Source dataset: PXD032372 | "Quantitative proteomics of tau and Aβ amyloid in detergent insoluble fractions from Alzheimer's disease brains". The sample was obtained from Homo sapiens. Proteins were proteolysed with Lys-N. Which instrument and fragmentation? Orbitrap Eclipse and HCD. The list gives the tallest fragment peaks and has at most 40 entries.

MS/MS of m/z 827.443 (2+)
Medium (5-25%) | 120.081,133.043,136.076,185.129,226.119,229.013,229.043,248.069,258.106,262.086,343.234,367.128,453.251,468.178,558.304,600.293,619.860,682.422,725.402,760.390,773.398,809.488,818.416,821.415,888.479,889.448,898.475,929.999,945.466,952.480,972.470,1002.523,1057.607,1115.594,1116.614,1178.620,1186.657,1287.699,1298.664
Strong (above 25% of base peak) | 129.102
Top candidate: KLNNLVLFDKATYD (60%)
Measured neutral mass: 1652.871 Da
Fragment annotation:
- 120.081: imm(F)
- 136.076: imm(Y)
- 453.251: b(4)-NH3
- 619.860: b(11)-H2O²⁺
- 682.422: b(6)
- 972.470: y(8)
- 1057.607: b(9)
- 1298.664: y(11)
Looks chimeric with: KLTPGEVYNLATC(cam)ST (2+), giving b(3) 343.234, y(3) 367.128, y(4) 468.178, b(8) 888.479, b(9) 1002.523, b(12) 1287.699